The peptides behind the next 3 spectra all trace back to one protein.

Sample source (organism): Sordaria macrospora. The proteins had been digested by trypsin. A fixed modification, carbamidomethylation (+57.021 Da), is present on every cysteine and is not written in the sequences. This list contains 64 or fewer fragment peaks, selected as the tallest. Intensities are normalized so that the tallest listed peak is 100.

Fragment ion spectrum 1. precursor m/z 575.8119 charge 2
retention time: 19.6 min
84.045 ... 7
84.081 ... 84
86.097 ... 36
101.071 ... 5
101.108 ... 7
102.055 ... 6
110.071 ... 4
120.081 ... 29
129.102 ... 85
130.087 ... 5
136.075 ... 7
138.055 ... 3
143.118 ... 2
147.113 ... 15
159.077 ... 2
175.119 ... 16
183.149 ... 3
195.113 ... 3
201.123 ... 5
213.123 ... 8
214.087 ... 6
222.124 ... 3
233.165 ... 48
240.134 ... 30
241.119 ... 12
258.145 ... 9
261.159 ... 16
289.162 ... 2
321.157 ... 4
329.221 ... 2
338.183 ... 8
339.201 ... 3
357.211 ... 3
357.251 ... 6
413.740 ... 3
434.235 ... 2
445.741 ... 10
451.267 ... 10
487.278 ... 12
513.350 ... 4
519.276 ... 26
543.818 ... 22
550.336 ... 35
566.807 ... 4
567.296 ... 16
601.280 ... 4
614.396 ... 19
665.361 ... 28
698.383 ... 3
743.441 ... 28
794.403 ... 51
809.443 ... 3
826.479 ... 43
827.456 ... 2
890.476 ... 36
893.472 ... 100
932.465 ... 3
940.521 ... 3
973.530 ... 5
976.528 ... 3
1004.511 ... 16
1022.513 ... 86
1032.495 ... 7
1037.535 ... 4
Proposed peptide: KEVEDVIYR
Match probability: 99%
Matched peaks:
| m/z | ion |
|---|---|
| 84.045 | imm E-H2O |
| 84.081 | imm K-NH3 |
| 86.097 | imm L/I |
| 101.108 | a1+ |
| 102.055 | imm E |
| 136.075 | imm Y |
| 175.119 | y1+ |
| 240.134 | b2-H2O+ |
| 241.119 | b2-NH3+ |
| 258.145 | b2+ |
| 321.157 | y2-NH3+ |
| 329.221 | a3+ |
| 338.183 | y2+ |
| 339.201 | b3-H2O+ |
| 357.211 | b3+ |
| 434.235 | y3-NH3+ |
| 451.267 | y3+ |
| 550.336 | y4+ |
| 566.807 | precursor-H2O++ |
| 567.296 | precursor-NH3++ |
| 601.280 | b5+ |
| 665.361 | y5+ |
| 794.403 | y6+ |
| 893.472 | y7+ |
| 1004.511 | y8-H2O+ |
| 1022.513 | y8+ |
Probable second peptide in the scan: LFM(+15.99)ETRPLK (2+), giving y1+ 147.113, b2+ 261.159, y3+ 357.251, y4+ 513.350, y5+ 614.396, y6+ 743.441, y7+ 890.476

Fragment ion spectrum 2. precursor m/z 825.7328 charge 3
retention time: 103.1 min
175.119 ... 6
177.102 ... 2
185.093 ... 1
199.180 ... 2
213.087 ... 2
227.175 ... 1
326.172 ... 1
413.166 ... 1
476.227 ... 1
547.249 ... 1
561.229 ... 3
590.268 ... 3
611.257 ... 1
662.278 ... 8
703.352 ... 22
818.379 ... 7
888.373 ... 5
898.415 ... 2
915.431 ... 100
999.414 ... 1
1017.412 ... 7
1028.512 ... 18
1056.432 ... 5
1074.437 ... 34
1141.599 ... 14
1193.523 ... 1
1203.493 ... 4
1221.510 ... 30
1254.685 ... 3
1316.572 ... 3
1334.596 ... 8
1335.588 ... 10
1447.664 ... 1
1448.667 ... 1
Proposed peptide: TPYGQDPEEGFLLLPDLNWDR
Match probability: 98%
Matched peaks:
| m/z | ion |
|---|---|
| 175.119 | y1+ |
| 185.093 | DP-CO internal |
| 199.180 | LL-CO internal |
| 213.087 | DP internal |
| 227.175 | LL internal |
| 326.172 | LPD internal |
| 413.166 | PEEG internal |
| 476.227 | y3+ |
| 547.249 | b5+ |
| 561.229 | PYGQD internal |
| 590.268 | y4+ |
| 662.278 | b6+ |
| 703.352 | y5+ |
| 818.379 | y6+ |
| 888.373 | b8+ |
| 915.431 | y7+ |
| 999.414 | b9-H2O+ |
| 1017.412 | b9+ |
| 1028.512 | y8+ |
| 1056.432 | b10-H2O+ |
| 1074.437 | b10+ |
| 1141.599 | y9+ |
| 1203.493 | b11-H2O+ |
| 1221.510 | b11+ |
| 1254.685 | y10+ |
| 1316.572 | b12-H2O+ |
| 1334.596 | b12+ |
| 1335.588 | b12+ M+1 |
| 1447.664 | b13+ |
| 1448.667 | b13+ M+1 |

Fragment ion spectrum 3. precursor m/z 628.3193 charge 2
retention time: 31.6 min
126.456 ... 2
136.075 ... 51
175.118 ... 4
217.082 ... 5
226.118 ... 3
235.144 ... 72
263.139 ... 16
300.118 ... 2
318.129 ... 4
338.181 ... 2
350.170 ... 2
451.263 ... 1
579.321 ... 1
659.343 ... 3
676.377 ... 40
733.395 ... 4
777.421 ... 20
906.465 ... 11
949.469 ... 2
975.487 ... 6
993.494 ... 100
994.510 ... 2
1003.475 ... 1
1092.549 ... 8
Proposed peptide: YVSETPQIYR
Match probability: 99%
Matched peaks:
| m/z | ion |
|---|---|
| 136.075 | imm Y |
| 175.118 | y1+ |
| 217.082 | SE internal |
| 226.118 | PQ internal |
| 235.144 | a2+ |
| 263.139 | b2+ |
| 300.118 | SET-H2O internal |
| 318.129 | SET internal |
| 338.181 | y2+ |
| 350.170 | b3+ |
| 451.263 | y3+ |
| 579.321 | y4+ |
| 659.343 | y5-NH3+ |
| 676.377 | y5+ |
| 777.421 | y6+ |
| 906.465 | y7+ |
| 975.487 | y8-H2O+ |
| 993.494 | y8+ |

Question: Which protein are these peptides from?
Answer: Scavenger mRNA decapping enzyme (SMACR_07057, A0A8S8ZF18).

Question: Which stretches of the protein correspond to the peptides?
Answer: YVSETPQIYR (120-129), KEVEDVIYR (156-164), TPYGQDPEEGFLLLPDLNWDR (165-185).

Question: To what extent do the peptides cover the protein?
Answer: 40/326 residues (12%).